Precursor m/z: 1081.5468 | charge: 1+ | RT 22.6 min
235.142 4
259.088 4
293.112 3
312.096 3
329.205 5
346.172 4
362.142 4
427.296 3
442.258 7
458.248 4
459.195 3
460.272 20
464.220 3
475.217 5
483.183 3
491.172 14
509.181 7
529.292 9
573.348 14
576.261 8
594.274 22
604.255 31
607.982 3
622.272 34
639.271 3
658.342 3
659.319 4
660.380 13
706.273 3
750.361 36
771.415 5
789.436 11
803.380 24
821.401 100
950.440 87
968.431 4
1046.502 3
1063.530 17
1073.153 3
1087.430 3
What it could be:
1. YEESLKAEL (probable, 90%)
Modified residues: none | Molecular formula: C48H76N10O18 | Matched intensity: 84% | Backbone bonds with an ion: 7 of 8 | Measured neutral mass: 1080.540 Da | Residues whose order the peaks leave open: Y1-E2
Ions assigned:
259.09: int EE
293.11: b_2+
442.26: y_4-H2O+
460.27: y_4+
491.17: b_4-H2O+
509.18: b_4+
573.35: y_5+
594.27: a_5+
604.26: b_5-H2O+
622.27: b_5+
660.38: y_6+
750.36: b_6+
771.42: y_7-H2O+
789.44: y_7+
803.38: b_7-H2O+
821.40: b_7+
950.44: b_8+
1063.53: precursor-H2O+

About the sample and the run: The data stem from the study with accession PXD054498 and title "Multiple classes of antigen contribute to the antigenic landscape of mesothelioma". Sampled organism(s): Homo sapiens. Experimental condition: material: pleural effusion cells; clinical group: epithelioid malignant pleural mesothelioma; extract: HLA class I peptides (W6/32 immunoprecipitation). Enzyme: none (no digestion step). The data come from Bruker Daltonics timsTOF series.